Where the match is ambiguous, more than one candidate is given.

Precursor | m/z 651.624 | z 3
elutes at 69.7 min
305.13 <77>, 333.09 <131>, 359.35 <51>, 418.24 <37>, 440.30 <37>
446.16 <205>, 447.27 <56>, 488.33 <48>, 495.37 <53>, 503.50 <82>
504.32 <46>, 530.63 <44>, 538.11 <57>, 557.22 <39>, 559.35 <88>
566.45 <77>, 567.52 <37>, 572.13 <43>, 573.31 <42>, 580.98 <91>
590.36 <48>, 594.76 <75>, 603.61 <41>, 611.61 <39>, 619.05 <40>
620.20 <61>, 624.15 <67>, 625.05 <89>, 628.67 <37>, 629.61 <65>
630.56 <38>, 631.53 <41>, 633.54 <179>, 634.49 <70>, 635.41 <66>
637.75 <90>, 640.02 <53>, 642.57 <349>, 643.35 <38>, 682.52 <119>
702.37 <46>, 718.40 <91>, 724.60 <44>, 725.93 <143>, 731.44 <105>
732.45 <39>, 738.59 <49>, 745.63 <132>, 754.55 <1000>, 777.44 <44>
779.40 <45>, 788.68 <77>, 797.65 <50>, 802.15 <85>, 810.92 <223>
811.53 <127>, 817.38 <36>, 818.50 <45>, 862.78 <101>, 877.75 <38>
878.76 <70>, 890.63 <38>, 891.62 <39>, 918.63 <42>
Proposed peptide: NM[Oxidation]AGENEIALTFDDGPDK, 85% / something unlisted, 15%
Bonds covered: 2 of 17
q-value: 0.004
Residues whose order the peaks leave open: N1-A3, G4-T11, F12-K18
Identified fragments:
305.13 <77> <a3>, 333.09 <131> <b3>, 359.35 <51> <?>, 418.24 <37> <?>, 440.30 <37> <?>
446.16 <205> <?>, 447.27 <56> <?>, 488.33 <48> <?>, 495.37 <53> <?>, 503.50 <82> <?>
504.32 <46> <?>, 530.63 <44> <?>, 538.11 <57> <?>, 557.22 <39> <?>, 559.35 <88> <?>
566.45 <77> <?>, 567.52 <37> <?>, 572.13 <43> <?>, 573.31 <42> <?>, 580.98 <91> <b11(2+)>
590.36 <48> <?>, 594.76 <75> <?>, 603.61 <41> <?>, 611.61 <39> <?>, 619.05 <40> <?>
620.20 <61> <?>, 624.15 <67> <?>, 625.05 <89> <?>, 628.67 <37> <?>, 629.61 <65> <?>
630.56 <38> <?>, 631.53 <41> <?>, 633.54 <179> <?>, 634.49 <70> <?>, 635.41 <66> <?>
637.75 <90> <?>, 640.02 <53> <?>, 642.57 <349> <?>, 643.35 <38> <?>, 682.52 <119> <?>
702.37 <46> <?>, 718.40 <91> <?>, 724.60 <44> <?>, 725.93 <143> <?>, 731.44 <105> <?>
732.45 <39> <?>, 738.59 <49> <?>, 745.63 <132> <?>, 754.55 <1000> <?>, 777.44 <44> <?>
779.40 <45> <?>, 788.68 <77> <?>, 797.65 <50> <?>, 802.15 <85> <?>, 810.92 <223> <y15(2+)>
811.53 <127> <?>, 817.38 <36> <?>, 818.50 <45> <?>, 862.78 <101> <?>, 877.75 <38> <?>
878.76 <70> <?>, 890.63 <38> <?>, 891.62 <39> <?>, 918.63 <42> <?>

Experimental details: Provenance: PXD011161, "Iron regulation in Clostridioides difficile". Organism of origin: Clostridioides difficile 050-P50-2011. Enzymatic digestion was performed using trypsin. Mass spectrometer: LTQ Orbitrap Elite. Fragmentation method: CID. Fragment m/z values are accurate only to about 0.5.